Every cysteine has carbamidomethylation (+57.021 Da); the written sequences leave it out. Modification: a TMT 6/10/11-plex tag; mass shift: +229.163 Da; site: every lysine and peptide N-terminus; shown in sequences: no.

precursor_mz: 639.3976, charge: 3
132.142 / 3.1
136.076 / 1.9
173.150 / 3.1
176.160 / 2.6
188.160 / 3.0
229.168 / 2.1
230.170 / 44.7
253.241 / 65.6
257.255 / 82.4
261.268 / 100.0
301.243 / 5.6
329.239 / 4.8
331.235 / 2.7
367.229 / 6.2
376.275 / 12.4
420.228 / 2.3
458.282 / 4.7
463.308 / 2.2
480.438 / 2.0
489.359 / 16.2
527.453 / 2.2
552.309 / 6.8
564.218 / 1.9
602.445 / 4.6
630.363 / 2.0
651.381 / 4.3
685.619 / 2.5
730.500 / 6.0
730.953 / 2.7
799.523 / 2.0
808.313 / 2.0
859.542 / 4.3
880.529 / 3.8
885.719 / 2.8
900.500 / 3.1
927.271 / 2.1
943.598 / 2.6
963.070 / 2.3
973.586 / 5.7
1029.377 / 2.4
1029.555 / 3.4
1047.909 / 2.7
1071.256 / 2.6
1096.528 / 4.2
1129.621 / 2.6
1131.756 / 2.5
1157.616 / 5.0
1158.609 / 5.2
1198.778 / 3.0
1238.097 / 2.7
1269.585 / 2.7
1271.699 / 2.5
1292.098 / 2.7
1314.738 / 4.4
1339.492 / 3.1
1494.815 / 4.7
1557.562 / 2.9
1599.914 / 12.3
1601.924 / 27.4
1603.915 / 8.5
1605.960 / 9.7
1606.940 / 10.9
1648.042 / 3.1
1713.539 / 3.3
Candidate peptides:
* VEKQNEQILK 0.90
Mods: only the fixed ones | Chemical formula: C77[13C]12H153N18[15N]3O24 | Precursor mass error: -0.1 ppm | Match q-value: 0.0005 | Protein: Transporter (MGAL_10B083936, A0A8B6D558) | Species: Mytilus galloprovincialis | Residues whose order the peaks leave open: K3-Q4
Peak annotations: 230.170 intact tag, 301.243 a1+, 329.239 b1+, 376.275 y1+, 458.282 b2+, 489.359 y2+, 602.445 y3+, 730.500 y4+, 859.542 y5+, 943.598 b4+, 973.586 y6+, 1314.738 b7+

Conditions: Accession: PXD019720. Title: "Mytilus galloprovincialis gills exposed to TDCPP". This sample is of Mytilus galloprovincialis origin. Sample details: run type: fraction series; material: gills; mixed conditions: control, solvent control (acetone) and TDCPP 10 µg/L at 7 and 28 days; extract: high pH reversed-phase peptide fraction; fraction: fraction 5. The digesting enzyme was trypsin. The instrument in this experiment was LTQ Orbitrap Elite.